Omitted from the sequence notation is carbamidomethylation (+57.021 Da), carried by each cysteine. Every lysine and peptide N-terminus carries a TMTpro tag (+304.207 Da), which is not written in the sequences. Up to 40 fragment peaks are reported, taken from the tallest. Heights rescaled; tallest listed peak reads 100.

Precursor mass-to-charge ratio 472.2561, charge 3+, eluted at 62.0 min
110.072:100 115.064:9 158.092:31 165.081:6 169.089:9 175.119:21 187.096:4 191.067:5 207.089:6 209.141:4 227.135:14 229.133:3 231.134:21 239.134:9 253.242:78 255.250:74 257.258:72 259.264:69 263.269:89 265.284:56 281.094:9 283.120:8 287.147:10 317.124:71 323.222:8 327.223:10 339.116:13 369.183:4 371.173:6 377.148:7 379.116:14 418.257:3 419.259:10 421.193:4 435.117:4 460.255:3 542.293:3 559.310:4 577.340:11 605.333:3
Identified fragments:
175.119  y1 +R
460.255  y4 +VDA
559.310  y5 +V
419.259  b1 +N
605.333  b2 +W
158.092  y1-NH3
229.133  y2-NH3
542.293  y5-NH3
577.340  a2
110.072  immonium H
Assignment: NWNHVVDAR [98%]
Mods: only the fixed ones
Molecular formula: C56[13C]7H96N18[15N]2O17
Error: +1.9 ppm
Explained intensity: 22%
Organism: Cricetulus griseus

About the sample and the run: Sample source (organism): Cricetulus griseus. Recorded for this sample: run type: fraction series; strain: CHO-K1 GS; material: cells; extract: tryptic peptides, high pH reversed-phase fraction; fraction: fraction 3. Proteins were digested with trypsin. The instrument was timsTOF Pro.